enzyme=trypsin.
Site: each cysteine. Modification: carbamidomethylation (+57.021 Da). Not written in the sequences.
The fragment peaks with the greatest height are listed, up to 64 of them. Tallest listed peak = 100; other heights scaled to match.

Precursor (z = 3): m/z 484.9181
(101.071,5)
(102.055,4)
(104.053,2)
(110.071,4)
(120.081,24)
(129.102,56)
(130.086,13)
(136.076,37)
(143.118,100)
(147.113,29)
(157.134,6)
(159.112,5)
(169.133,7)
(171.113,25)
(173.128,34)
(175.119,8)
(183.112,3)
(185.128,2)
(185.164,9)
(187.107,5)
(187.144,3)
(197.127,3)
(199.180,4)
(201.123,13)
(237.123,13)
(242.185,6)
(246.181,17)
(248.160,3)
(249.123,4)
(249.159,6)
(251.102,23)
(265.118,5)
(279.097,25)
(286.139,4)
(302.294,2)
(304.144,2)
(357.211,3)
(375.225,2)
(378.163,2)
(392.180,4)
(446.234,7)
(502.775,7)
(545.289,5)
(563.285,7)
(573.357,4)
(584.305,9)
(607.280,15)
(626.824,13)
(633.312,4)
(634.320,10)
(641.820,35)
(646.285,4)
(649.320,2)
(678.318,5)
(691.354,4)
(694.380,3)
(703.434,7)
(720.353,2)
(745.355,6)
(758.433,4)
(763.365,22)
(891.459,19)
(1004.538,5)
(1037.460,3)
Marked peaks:
147.113 → y1
246.181 → y2
375.225 → y3
563.285 → y5
634.320 → y6
763.365 → y7
891.459 → y8
446.234 → y8^2
1004.538 → y9
502.775 → y9^2
584.305 → y10^2
691.354 → y12^2
286.139 → b3
129.102 → y1-H2O
130.086 → y1-NH3
357.211 → y3-H2O
745.355 → y7-H2O
187.107 → a2
378.163 → int. E(+14.02)AY
102.055 → Imm-E
104.053 → Imm-M
136.076 → Imm-Y
Candidate: AE(+14.02)AYLKEAGMEVK (prob. 80%)